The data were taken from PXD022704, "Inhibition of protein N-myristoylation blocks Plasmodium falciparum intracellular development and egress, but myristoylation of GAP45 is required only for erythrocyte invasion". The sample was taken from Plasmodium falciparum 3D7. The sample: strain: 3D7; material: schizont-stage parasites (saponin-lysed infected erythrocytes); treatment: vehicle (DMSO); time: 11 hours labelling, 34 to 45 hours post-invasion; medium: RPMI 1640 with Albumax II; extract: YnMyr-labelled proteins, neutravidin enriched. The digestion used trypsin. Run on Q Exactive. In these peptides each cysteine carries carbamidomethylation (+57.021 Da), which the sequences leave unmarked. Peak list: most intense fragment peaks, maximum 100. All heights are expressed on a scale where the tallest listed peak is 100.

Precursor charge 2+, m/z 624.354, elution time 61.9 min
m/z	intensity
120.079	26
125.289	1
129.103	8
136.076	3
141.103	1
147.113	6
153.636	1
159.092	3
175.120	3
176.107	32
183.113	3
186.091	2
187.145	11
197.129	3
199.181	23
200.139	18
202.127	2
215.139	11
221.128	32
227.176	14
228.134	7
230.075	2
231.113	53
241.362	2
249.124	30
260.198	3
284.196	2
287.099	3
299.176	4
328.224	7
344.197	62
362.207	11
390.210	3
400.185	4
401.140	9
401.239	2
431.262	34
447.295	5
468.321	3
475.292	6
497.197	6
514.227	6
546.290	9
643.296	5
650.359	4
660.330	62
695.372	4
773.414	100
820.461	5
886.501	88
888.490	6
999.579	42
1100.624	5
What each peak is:
147.113  y1 +K
260.198  y2 +I
431.262  y4 +GN
546.290  y5 +D
660.330  y6 +N
773.414  y7 +L
886.501  y8 +L
999.579  y9 +I
1100.624  y10 +T
249.124  b2 +FT
362.207  b3 +I
475.292  b4 +L
129.103  y1-H2O
231.113  b2-H2O
344.197  b3-H2O
221.128  a2
447.295  a4
187.145  int. TI-CO
197.129  int. TI-H2O
199.181  int. IL-CO
200.139  int. LN-CO
215.139  int. TI
227.176  int. IL
228.134  int. LN
230.075  int. ND
287.099  int. NDG
328.224  int. TIL
400.185  int. LNDG
401.140  int. NDGN
120.079  imm(F)
ID: FTILLNDGNIK [99%]
Formula: C57H94N14O17
Calculated monoisotopic mass: 1246.6921 Da
Intensity explained: 87%
Source protein: Aconitate hydratase (PF3D7_1342100, Q8IDR8)
Position in protein: 847-857
Stretches of unproven order: G8-N9